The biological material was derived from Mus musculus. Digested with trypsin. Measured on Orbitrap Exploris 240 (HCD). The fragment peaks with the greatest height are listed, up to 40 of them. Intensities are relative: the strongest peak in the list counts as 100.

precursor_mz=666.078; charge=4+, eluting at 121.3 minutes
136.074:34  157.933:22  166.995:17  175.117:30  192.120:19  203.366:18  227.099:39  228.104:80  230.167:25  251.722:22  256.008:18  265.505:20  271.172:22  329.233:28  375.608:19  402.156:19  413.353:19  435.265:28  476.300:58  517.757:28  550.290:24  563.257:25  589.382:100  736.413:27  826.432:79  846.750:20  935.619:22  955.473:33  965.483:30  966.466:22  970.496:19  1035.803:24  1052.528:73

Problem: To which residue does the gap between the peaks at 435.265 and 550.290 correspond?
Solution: The separation is 115.025, consistent with asparagine (N) with deamidation at residue mass 115.027.

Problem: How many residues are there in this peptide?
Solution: Residues: 19.

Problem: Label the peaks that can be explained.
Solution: {"136.074": "imm Y", "175.117": "y1", "227.099": "internal PE", "230.167": "whole tag", "271.172": "y2-NH3", "329.233": "b1", "435.265": "y3", "476.300": "b2", "517.757": "y8-H2O²⁺", "550.290": "y4", "589.382": "b3", "736.413": "b4", "826.432": "y6", "955.473": "y7", "965.483": "b6", "1052.528": "y8"}

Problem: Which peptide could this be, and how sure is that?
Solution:
#1 [TMT6plex]-VFIM[Oxidation]DNC[Carbamidomethyl]EELIPEYLN[Deamidated]FIR [secure]

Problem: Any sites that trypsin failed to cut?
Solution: Count: 0.

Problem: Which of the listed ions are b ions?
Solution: b1, b2, b3, b4 and b6.

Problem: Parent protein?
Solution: Heat shock protein HSP 90-alpha (Hsp90aa1, P07901), residues 369 to 387.

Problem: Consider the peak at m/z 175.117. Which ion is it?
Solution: m/z 175.117 is due to y1, that is, the last residue (R), charge 1+.